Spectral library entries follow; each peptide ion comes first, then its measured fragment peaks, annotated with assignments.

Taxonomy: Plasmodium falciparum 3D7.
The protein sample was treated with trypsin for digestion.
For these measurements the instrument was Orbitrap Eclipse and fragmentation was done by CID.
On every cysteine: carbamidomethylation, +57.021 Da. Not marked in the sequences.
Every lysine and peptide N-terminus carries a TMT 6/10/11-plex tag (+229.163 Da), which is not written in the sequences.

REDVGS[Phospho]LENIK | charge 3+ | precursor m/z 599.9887
1) 1211.623 = 3.1 <b9-H3PO4>
2) 1168.628 = 2.2 <y8>
3) 1097.579 = 3.2 <b8-H3PO4>
4) 1070.641 = 18.5 <y8-H3PO4>
5) 1053.618 = 2.5
6) 971.573 = 3.9 <y7-H3PO4>
7) 914.550 = 4.2 <y6-H3PO4>
8) 855.453 = 3.1 <b6-H3PO4>
9) 845.530 = 13.4 <y5>
10) 809.329 = 6.3
11) 803.458 = 2.6
12) 791.406 = 5.9
13) 786.431 = 5.4 <b5>
14) 773.433 = 15.0
15) 772.933 = 12.4
16) 771.929 = 10.4
17) 771.429 = 4.3
18) 764.422 = 3.3
19) 763.418 = 2.9
20) 762.918 = 2.0
21) 752.373 = 2.6
22) 743.412 = 1.9
23) 735.909 = 2.2
24) 732.447 = 20.8 <y4>
25) 715.420 = 4.4 <y4-NH3>
26) 714.436 = 4.7 <y4-H2O>
27) 711.846 = 8.5 <b10++>
28) 701.367 = 4.4
29) 697.848 = 2.5 <y10-H2O++>
30) 674.322 = 4.2
31) 671.862 = 3.0
32) 664.991 = 2.6
33) 662.857 = 21.2 <b10-H3PO4++>
34) 655.304 = 5.9 <b9++>
35) 648.860 = 7.5
36) 641.664 = 2.6
37) 636.627 = 7.0
38) 630.341 = 4.1 <b3>
39) 613.316 = 2.2 <b3-NH3>
40) 612.264 = 4.9
41) 606.315 = 33.1 <b9-H3PO4++>
42) 603.970 = 3.1
43) 603.403 = 33.1 <y3>
44) 597.802 = 4.7
45) 592.317 = 2.3
46) 591.287 = 6.1
47) 591.047 = 2.4
48) 588.284 = 5.6
49) 586.376 = 4.4 <y3-NH3>
50) 584.911 = 4.7
51) 583.970 = 3.0
52) 583.802 = 5.0
53) 580.901 = 2.1
54) 580.500 = 2.3
55) 579.241 = 2.5
56) 578.352 = 1.9
57) 575.567 = 83.9
58) 575.316 = 100.0
59) 575.066 = 3.8
60) 573.334 = 5.9
61) 571.311 = 19.0
62) 571.060 = 18.6
63) 561.656 = 58.6
64) 561.326 = 35.0
65) 557.804 = 2.0
66) 557.326 = 3.5
67) 557.282 = 1.9
68) 555.652 = 5.7
69) 555.298 = 2.2
70) 552.322 = 2.3
71) 551.043 = 2.8
72) 550.814 = 5.6
73) 549.336 = 2.3
74) 549.293 = 54.8 <b8-H3PO4++>
75) 543.742 = 2.4
76) 539.889 = 5.1
77) 535.297 = 5.1
78) 534.643 = 13.8
79) 534.310 = 4.8
80) 533.976 = 2.3
81) 528.969 = 2.2
82) 499.344 = 3.0
83) 489.360 = 28.5 <y2>
84) 484.772 = 31.1 <b7-H3PO4++>
85) 470.775 = 10.9
86) 462.261 = 6.5
87) 428.230 = 34.9 <b6-H3PO4++>
88) 402.725 = 2.5
89) 393.719 = 9.3 <b5++>
90) 376.276 = 73.1 <y1>
91) 375.273 = 2.0
92) 365.208 = 4.3 <b4++>
93) 323.713 = 1.9
94) 315.674 = 59.6 <b3++>
95) 279.682 = 4.1
96) 267.166 = 3.9
97) 258.160 = 3.1 <b2++>
98) 244.163 = 3.1
99) 230.170 = 9.6 <whole tag>
100) 181.583 = 5.6
Estimated confidence: 0.99

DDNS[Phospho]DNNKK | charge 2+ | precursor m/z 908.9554
1) 1684.217 = 1.8
2) 1591.815 = 4.3
3) 1589.804 = 2.4
4) 1564.809 = 17.1
5) 1563.812 = 12.0
6) 1561.802 = 9.4
7) 1560.802 = 5.0
8) 1546.788 = 4.9
9) 1489.766 = 6.6
10) 1472.724 = 8.1 <y8>
11) 1471.754 = 2.3
12) 1441.637 = 2.2 <b8>
13) 1378.699 = 20.1
14) 1374.737 = 11.4 <y8-H3PO4>
15) 1361.671 = 8.7
16) 1360.690 = 2.0
17) 1357.694 = 10.7 <y7>
18) 1356.717 = 1.9
19) 1343.671 = 5.9 <b8-H3PO4>
20) 1277.722 = 2.1
21) 1259.712 = 23.4 <y7-H3PO4>
22) 1242.685 = 2.6
23) 1145.668 = 8.7 <y6-H3PO4>
24) 1076.648 = 10.5 <y5>
25) 1058.638 = 2.6 <y5-H2O>
26) 986.400 = 2.4 <b7-H3PO4>
27) 985.467 = 2.7
28) 976.595 = 2.2
29) 961.620 = 50.4 <y4>
30) 951.152 = 1.6
31) 944.594 = 3.2 <y4-NH3>
32) 943.608 = 7.4 <y4-H2O>
33) 900.434 = 1.9
34) 899.952 = 12.8 <parent-H2O++>
35) 892.358 = 1.8
36) 891.913 = 2.7
37) 891.437 = 4.0
38) 890.943 = 3.3
39) 868.973 = 12.8
40) 850.964 = 100.0
41) 847.574 = 2.8 <y3>
42) 845.971 = 69.8
43) 844.966 = 5.1
44) 842.450 = 16.9
45) 841.957 = 3.9
46) 837.973 = 10.9
47) 836.967 = 4.3
48) 835.970 = 2.1
49) 831.898 = 2.4
50) 828.967 = 5.0
51) 814.041 = 1.7
52) 782.908 = 12.0
53) 782.412 = 11.3
54) 781.406 = 8.2
55) 780.909 = 3.4
56) 776.326 = 10.2
57) 773.894 = 1.7
58) 758.434 = 2.1
59) 758.316 = 40.0 <b5-H3PO4>
60) 745.382 = 3.6
61) 743.378 = 2.4
62) 736.864 = 8.4 <y8++>
63) 733.534 = 5.2 <y2>
64) 687.873 = 28.6 <y8-H3PO4++>
65) 681.341 = 4.9
66) 679.359 = 6.7
67) 672.336 = 2.7 <b8-H3PO4++>
68) 647.386 = 2.4
69) 643.288 = 6.0 <b4-H3PO4>
70) 639.364 = 3.5
71) 630.360 = 27.9 <y7-H3PO4++>
72) 621.848 = 3.1
73) 606.655 = 1.5
74) 582.473 = 1.5
75) 574.268 = 5.1 <b3>
76) 573.339 = 2.1 <y6-H3PO4++>
77) 538.824 = 2.3 <y5++>
78) 537.938 = 1.5
79) 521.308 = 2.1
80) 481.314 = 10.8 <y4++>
81) 472.309 = 1.9 <internal-NK>
82) 460.225 = 22.7 <b2>
83) 457.943 = 1.6
84) 454.205 = 1.5
85) 445.413 = 1.3
86) 442.213 = 3.1 <b2-H2O>
87) 426.971 = 1.3
88) 376.276 = 4.1 <y1>
89) 345.198 = 10.2 <b1>
90) 313.243 = 2.2
91) 297.576 = 1.3
92) 289.222 = 1.8
93) 255.673 = 1.4
Estimated confidence: 0.99

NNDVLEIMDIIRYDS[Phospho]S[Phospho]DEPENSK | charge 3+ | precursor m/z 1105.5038
1) 1390.722 = 1.8
2) 1381.508 = 1.3 <y9>
3) 1281.610 = 1.2
4) 1281.440 = 1.2
5) 1273.631 = 4.3 <b9>
6) 1257.034 = 5.2 <y18-NH3++>
7) 1256.534 = 1.6 <b18++>
8) 1252.397 = 1.4
9) 1252.200 = 1.3
10) 1252.000 = 2.7
11) 1226.584 = 1.5
12) 1226.392 = 3.4
13) 1226.194 = 3.6
14) 1225.992 = 1.3
15) 1212.383 = 1.5
16) 1212.186 = 2.4
17) 1211.987 = 1.7
18) 1208.046 = 4.5 <b18-H3PO4++ iso1>
19) 1207.544 = 2.8 <b18-H3PO4++>
20) 1206.794 = 3.3
21) 1206.597 = 3.4
22) 1192.591 = 1.6
23) 1192.009 = 1.5 <b17++>
24) 1189.375 = 2.7
25) 1189.174 = 3.9
26) 1188.983 = 1.6
27) 1186.981 = 1.3
28) 1185.572 = 2.5
29) 1180.231 = 1.5
30) 1174.224 = 1.2
31) 1169.779 = 2.1
32) 1169.580 = 3.5
33) 1169.375 = 2.5
34) 1169.186 = 1.4
35) 1163.593 = 2.3
36) 1163.360 = 2.1
37) 1163.128 = 3.1
38) 1158.567 = 2.4
39) 1144.009 = 2.6
40) 1143.772 = 1.7
41) 1143.531 = 5.3
42) 1143.025 = 1.8 <b17-H3PO4++>
43) 1141.887 = 1.3
44) 1140.951 = 2.0
45) 1140.755 = 1.5
46) 1140.553 = 1.7
47) 1135.165 = 1.3
48) 1121.155 = 1.3
49) 1094.538 = 4.5
50) 1094.035 = 1.5
51) 1092.887 = 1.6
52) 1089.882 = 23.4
53) 1089.717 = 25.0
54) 1089.551 = 7.8
55) 1089.377 = 1.3
56) 1086.878 = 7.4
57) 1086.720 = 3.8
58) 1077.512 = 2.2
59) 1077.252 = 2.1
60) 1076.727 = 1.2
61) 1061.174 = 2.1
62) 1056.994 = 1.6
63) 1053.016 = 1.6
64) 1052.761 = 3.6
65) 1052.630 = 1.2
66) 1049.311 = 1.9
67) 1049.109 = 1.4
68) 1047.513 = 1.9 <y7>
69) 1046.523 = 4.5
70) 1040.520 = 100.0
71) 1040.384 = 1.3
72) 1040.185 = 22.3
73) 1037.023 = 2.6
74) 1036.516 = 1.3
75) 1034.516 = 11.4
76) 1034.178 = 2.5
77) 1030.502 = 1.5
78) 1029.514 = 2.5 <y7-H2O>
79) 1029.311 = 1.7
80) 1028.514 = 2.5
81) 1021.946 = 1.2
82) 1002.510 = 3.7 <b15-H3PO4++ iso1>
83) 1002.007 = 2.7 <b15-H3PO4++>
84) 979.496 = 1.9
85) 968.000 = 8.6 <b14++ iso1>
86) 967.498 = 4.6 <b14++>
87) 932.490 = 7.0 <y6>
88) 923.966 = 1.8
89) 914.478 = 4.4 <b6>
90) 910.483 = 1.9
91) 828.453 = 2.7 <b12++>
92) 819.443 = 1.7 <b12-H2O++>
93) 803.447 = 11.4 <y5>
94) 690.398 = 2.7
95) 577.353 = 1.6 <y3>
96) 576.355 = 1.5
97) 573.284 = 3.2 <b3>
98) 505.319 = 2.2
99) 463.309 = 1.2 <y2>
100) 376.275 = 2.0 <y1>
Estimated confidence: 0.99

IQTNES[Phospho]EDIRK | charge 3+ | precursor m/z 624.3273
1) 1226.511 = 2.7 <b8>
2) 1128.536 = 41.6 <b8-H3PO4>
3) 1111.516 = 3.0
4) 1110.526 = 1.7
5) 1013.509 = 3.3 <b7-H3PO4>
6) 884.468 = 2.5 <b6-H3PO4>
7) 815.446 = 3.1 <b5>
8) 808.937 = 13.4
9) 808.436 = 11.4
10) 807.936 = 3.6
11) 800.427 = 1.5
12) 799.927 = 1.4
13) 772.919 = 3.2
14) 772.418 = 1.9
15) 716.378 = 5.7 <y10-H3PO4++ iso1>
16) 715.875 = 3.8 <y10-H3PO4++>
17) 708.872 = 6.2
18) 708.369 = 3.9
19) 707.865 = 3.2
20) 707.367 = 3.1
21) 699.867 = 1.5 <b10-H3PO4++ iso1>
22) 699.364 = 1.4 <b10-H3PO4++>
23) 686.403 = 2.0 <b4>
24) 652.347 = 2.1 <y9-H3PO4++ iso1>
25) 651.846 = 1.7 <y9-H3PO4++>
26) 609.999 = 1.2
27) 608.808 = 2.0
28) 608.562 = 1.6
29) 600.561 = 2.1
30) 600.303 = 4.4
31) 600.051 = 4.6
32) 598.007 = 2.6
33) 585.999 = 13.7
34) 585.666 = 6.0
35) 582.000 = 3.1
36) 581.666 = 1.1
37) 580.320 = 1.9
38) 577.328 = 2.4
39) 576.995 = 1.5
40) 575.823 = 11.4
41) 575.557 = 1.0
42) 575.319 = 4.9
43) 572.361 = 1.4 <b3>
44) 544.301 = 1.2 <y7-H3PO4++>
45) 515.351 = 3.4 <y2-NH3>
46) 491.343 = 1.6
47) 488.335 = 2.7
48) 487.335 = 1.8
49) 479.780 = 3.6 <y6-H3PO4++>
50) 473.327 = 1.2
51) 471.312 = 2.5 <b2>
52) 445.269 = 4.5 <y5++>
53) 380.748 = 5.9 <y4++>
54) 376.276 = 9.2 <y1>
55) 343.254 = 2.8 <b1>
56) 323.234 = 100.0 <y3++>
57) 322.733 = 1.4
58) 315.260 = 1.2 <a1>
59) 314.721 = 1.9 <y3-NH3++>
60) 288.203 = 6.2
61) 270.192 = 1.6 <internal-IR>
62) 266.692 = 1.0 <y2++>
63) 253.166 = 2.4
64) 230.170 = 10.3 <whole tag>
65) 181.585 = 1.8
Estimated confidence: 0.99

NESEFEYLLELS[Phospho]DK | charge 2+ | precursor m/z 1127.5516
1) 1998.994 = 9.3
2) 1997.985 = 2.5
3) 1983.980 = 5.2
4) 1981.973 = 2.7
5) 1926.953 = 7.4
6) 1878.824 = 18.3 <b13>
7) 1812.915 = 7.7 <y13-H3PO4>
8) 1798.858 = 7.3
9) 1794.898 = 3.3
10) 1780.849 = 87.7 <b13-H3PO4>
11) 1780.562 = 2.2
12) 1762.839 = 9.7
13) 1683.867 = 28.3 <y12-H3PO4>
14) 1665.826 = 25.4 <b12-H3PO4>
15) 1613.836 = 2.9
16) 1596.809 = 33.1 <b11>
17) 1579.799 = 2.7
18) 1578.819 = 3.4
19) 1565.773 = 6.8 <y10>
20) 1483.717 = 100.0 <b10>
21) 1467.794 = 31.7 <y10-H3PO4>
22) 1465.702 = 5.2 <b10-H2O>
23) 1455.718 = 2.9 <a10>
24) 1354.674 = 80.6 <b9>
25) 1337.648 = 5.0 <b9-NH3>
26) 1336.674 = 2.2 <b9-H2O>
27) 1326.679 = 2.1 <a9>
28) 1320.726 = 20.5 <y9-H3PO4>
29) 1302.721 = 3.6
30) 1289.660 = 10.4 <y8>
31) 1241.590 = 94.3 <b8>
32) 1224.563 = 3.7 <b8-NH3>
33) 1223.586 = 3.6 <b8-H2O>
34) 1213.597 = 5.9 <a8>
35) 1191.683 = 46.4 <y8-H3PO4>
36) 1111.473 = 3.7 <b7-NH3>
37) 1110.502 = 3.2 <b7-H2O>
38) 1103.237 = 19.8
39) 1102.989 = 24.8
40) 1102.733 = 8.4
41) 1101.223 = 2.4
42) 1100.511 = 8.7
43) 1098.972 = 3.6
44) 1098.738 = 3.5
45) 1098.483 = 5.6
46) 1095.723 = 2.3
47) 1095.122 = 5.4
48) 1094.821 = 6.7
49) 1094.511 = 3.7
50) 1088.536 = 2.6
51) 1087.568 = 18.1
52) 1069.557 = 26.5
53) 1063.558 = 12.2
54) 1062.472 = 5.4
55) 1062.128 = 5.3
56) 1061.044 = 12.9
57) 1060.549 = 5.2
58) 1056.451 = 2.1
59) 1055.557 = 5.5
60) 1053.999 = 8.4
61) 1053.747 = 5.1
62) 1049.728 = 3.4
63) 1049.494 = 5.1
64) 1047.561 = 2.9
65) 1030.012 = 6.7
66) 1029.525 = 7.4
67) 1029.257 = 5.1
68) 1028.620 = 40.5 <y7-H3PO4>
69) 1020.998 = 2.3
70) 1020.540 = 4.6
71) 1018.520 = 2.7
72) 1013.513 = 7.8 <y6>
73) 1001.004 = 5.3
74) 1000.003 = 3.1
75) 977.531 = 3.2
76) 965.442 = 80.5 <b6>
77) 948.418 = 4.4 <b6-NH3>
78) 937.445 = 5.9 <a6>
79) 915.536 = 54.2 <y6-H3PO4>
80) 897.526 = 2.8
81) 882.418 = 7.3 <y5-H2O>
82) 879.515 = 2.6
83) 836.399 = 25.0 <b5>
84) 808.403 = 3.8 <a5>
85) 802.452 = 43.9 <y5-H3PO4>
86) 784.440 = 22.0
87) 771.387 = 2.9 <y4>
88) 689.331 = 32.0 <b4>
89) 673.409 = 68.3 <y4-H3PO4>
90) 673.343 = 2.3
91) 661.336 = 7.4 <a4>
92) 658.302 = 2.7 <y3>
93) 588.319 = 5.7
94) 560.325 = 17.1 <y3-H3PO4>
95) 560.286 = 4.3 <b3>
96) 491.303 = 12.6 <y2>
97) 473.256 = 15.5 <b2>
98) 445.261 = 4.7 <a2>
99) 376.276 = 54.5 <y1>
100) 344.213 = 4.4 <b1>
Estimated confidence: 0.99